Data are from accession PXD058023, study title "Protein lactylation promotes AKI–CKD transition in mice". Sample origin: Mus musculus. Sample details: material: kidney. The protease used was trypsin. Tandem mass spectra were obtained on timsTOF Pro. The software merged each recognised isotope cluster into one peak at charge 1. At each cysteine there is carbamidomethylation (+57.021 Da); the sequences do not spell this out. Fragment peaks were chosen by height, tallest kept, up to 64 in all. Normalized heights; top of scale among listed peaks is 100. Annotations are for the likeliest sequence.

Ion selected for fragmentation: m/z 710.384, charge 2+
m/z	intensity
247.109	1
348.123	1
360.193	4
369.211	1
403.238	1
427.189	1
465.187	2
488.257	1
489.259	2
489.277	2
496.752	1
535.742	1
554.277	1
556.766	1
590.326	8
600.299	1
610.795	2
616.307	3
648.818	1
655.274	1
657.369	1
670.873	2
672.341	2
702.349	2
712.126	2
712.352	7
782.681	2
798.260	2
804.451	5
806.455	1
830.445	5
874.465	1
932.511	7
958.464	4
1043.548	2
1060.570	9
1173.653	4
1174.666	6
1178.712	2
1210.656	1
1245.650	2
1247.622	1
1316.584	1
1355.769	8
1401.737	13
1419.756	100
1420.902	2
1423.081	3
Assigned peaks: 489.277 is y4, 590.326 is y5 +T, 804.451 is y6 +K[hydroxyisobutyryl], 932.511 is y7 +Q, 1060.570 is y8 +Q, 1173.653 is y9 +L, 247.109 is b2 +M[Oxidation]V, 360.193 is b3 +L, 488.257 is b4 +Q, 616.307 is b5 +Q, 830.445 is b6 +K[hydroxyisobutyryl], 1245.650 is b10, 1043.548 is y8-NH3, 1419.756 is precursor
Potential peptides:
1. M[Oxidation]VLQQK[hydroxyisobutyryl]TSNLR, probability 90%
PTMs: oxidation on M1 and hydroxyisobutyrylation on K6
Formula: C59H106N18O20S
Calculated mass: 1418.7551 Da
Matched intensity: 65%
Cleavages seen: 7 of 10
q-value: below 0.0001
From protein: Acyl-coenzyme A synthetase ACSM1, mitochondrial (Acsm1, Q91VA0)
Protein positions: 319-329
Organism: Mus musculus
Precursor neutral mass: 1418.753 Da
Order not fixed by the main ion series: M1-V2, S8-L10